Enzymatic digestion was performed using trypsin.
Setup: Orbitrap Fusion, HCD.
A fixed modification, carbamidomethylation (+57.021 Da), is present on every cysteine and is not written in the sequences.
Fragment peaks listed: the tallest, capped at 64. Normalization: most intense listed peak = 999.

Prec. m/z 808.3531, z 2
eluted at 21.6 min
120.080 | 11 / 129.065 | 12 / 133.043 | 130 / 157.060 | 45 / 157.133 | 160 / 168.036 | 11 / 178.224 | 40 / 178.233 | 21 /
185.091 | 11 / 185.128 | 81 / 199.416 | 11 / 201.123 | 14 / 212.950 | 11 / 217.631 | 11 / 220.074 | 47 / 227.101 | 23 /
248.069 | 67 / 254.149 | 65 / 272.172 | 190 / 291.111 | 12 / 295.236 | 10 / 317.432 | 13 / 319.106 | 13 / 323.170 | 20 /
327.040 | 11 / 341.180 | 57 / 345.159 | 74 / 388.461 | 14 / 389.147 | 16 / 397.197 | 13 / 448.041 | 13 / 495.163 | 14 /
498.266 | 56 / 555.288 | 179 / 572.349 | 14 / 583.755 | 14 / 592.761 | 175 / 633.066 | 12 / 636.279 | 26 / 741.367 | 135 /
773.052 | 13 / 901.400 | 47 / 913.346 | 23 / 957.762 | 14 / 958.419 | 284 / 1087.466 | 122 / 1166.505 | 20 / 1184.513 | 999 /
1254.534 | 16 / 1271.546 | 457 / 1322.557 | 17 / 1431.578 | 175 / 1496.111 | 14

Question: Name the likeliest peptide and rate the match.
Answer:
* ALCSPEGCWGPEPR - 0.99

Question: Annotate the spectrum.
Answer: 133.043 = C(cam) immonium | 157.133 = a(2) | 185.091 = int. SP | 185.128 = b(2) | 220.074 = int. CS-CO | 227.101 = int. PE | 248.069 = int. CS | 272.172 = y(2) | 345.159 = b(3) | 498.266 = y(4) | 555.288 = y(5) | 583.755 = y(10)-H2O 2+ | 592.761 = y(10) 2+ | 636.279 = y(11) 2+ | 741.367 = y(6) | 901.400 = y(7) | 958.419 = y(8) | 1087.466 = y(9) | 1166.505 = y(10)-H2O | 1184.513 = y(10) | 1271.546 = y(11) | 1431.578 = y(12)

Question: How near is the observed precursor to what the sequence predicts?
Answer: Using the theoretical m/z of 808.3532, one obtains an error of -0.2 ppm.